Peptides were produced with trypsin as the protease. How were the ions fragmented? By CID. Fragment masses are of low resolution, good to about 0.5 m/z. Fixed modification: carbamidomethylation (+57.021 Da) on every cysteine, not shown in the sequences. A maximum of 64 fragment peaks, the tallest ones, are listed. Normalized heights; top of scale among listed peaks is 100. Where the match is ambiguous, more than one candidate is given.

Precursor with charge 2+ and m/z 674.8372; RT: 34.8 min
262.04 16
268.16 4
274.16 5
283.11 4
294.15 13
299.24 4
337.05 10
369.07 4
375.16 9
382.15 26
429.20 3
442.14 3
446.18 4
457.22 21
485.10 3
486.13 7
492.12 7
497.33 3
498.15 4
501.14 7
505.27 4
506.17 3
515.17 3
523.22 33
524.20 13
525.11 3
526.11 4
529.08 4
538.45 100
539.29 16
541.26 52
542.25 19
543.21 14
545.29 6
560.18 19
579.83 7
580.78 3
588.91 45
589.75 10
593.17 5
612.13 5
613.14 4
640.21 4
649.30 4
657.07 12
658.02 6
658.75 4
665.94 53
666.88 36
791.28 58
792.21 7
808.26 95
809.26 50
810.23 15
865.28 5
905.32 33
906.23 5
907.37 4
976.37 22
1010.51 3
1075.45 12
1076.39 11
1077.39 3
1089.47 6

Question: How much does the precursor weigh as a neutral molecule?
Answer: That works out to 1347.660 Da: (m/z − 1.00728) × 2.

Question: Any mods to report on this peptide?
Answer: No, nothing to report.

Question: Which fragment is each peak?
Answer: y10++ 538.45 | y7 808.26 | prec-H2O++ 665.94 | b6 541.26 | y7 iso1 809.26 | y11++ 588.91 | b6-H2O 523.22 | b6 iso1 542.25 | b6-H2O iso1 524.20 | y10 1075.45 | y10 iso1 1076.39 | y5 612.13 | b3 274.16 | y3 498.15 | b5 442.14

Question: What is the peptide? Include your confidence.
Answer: TATPAVPVGGCYR - 0.99